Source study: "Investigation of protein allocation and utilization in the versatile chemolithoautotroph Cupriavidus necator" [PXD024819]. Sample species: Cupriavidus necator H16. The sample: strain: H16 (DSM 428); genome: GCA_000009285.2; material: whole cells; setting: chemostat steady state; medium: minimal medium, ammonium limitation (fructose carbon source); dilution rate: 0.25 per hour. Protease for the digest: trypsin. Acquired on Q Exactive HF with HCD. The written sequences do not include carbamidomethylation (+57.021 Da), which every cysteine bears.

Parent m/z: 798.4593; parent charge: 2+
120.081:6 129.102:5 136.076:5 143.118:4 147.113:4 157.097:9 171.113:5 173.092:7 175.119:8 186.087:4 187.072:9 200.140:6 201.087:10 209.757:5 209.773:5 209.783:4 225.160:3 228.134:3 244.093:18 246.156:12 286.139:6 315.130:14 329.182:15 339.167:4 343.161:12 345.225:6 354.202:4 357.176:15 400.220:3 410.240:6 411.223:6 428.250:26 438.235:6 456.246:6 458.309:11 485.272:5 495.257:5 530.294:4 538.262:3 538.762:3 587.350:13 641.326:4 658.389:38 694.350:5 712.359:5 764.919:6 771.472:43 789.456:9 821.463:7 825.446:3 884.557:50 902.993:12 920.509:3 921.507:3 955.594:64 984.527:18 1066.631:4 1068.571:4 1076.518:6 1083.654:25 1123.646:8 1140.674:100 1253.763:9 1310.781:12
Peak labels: 129.102 (a_2); 143.118 (internal-GL-28); 157.097 (b_2); 171.113 (internal-GL); 173.092 (internal-AE-28); 175.119 (y_1); 186.087 (internal-GQ); 187.072 (internal-GE); 201.087 (internal-AE); 228.134 (internal-GLG); 244.093 (internal-GEG); 246.156 (y_2); 286.139 (b_3); 343.161 (b_4); 345.225 (y_3); 357.176 (internal-GEGL); 428.250 (a_5); 438.235 (b_5-18); 456.246 (b_5); 458.309 (y_4); 495.257 (b_6-18); 587.350 (y_5); 641.326 (b_7); 658.389 (y_6); 694.350 (b_8-18); 712.359 (b_8); 771.472 (y_7); 789.456 (parent-18^2+); 825.446 (b_9); 884.557 (y_8); 921.507 (b_10-17); 955.594 (y_9); 1066.631 (y_10-17); 1083.654 (y_10); 1123.646 (y_11-17); 1140.674 (y_11); 1253.763 (y_12); 1310.781 (y_13)
Candidate sequences:
* VGEGLGQALLAELVAR - almost certain
Mods: none | Formula: C70H122N20O22 | Precursor error: -0.1 ppm | Cleavages seen: 14 of 15 | Species: Cupriavidus necator | Precursor neutral mass: 1594.904 Da | Stretches of unproven order: V1-G2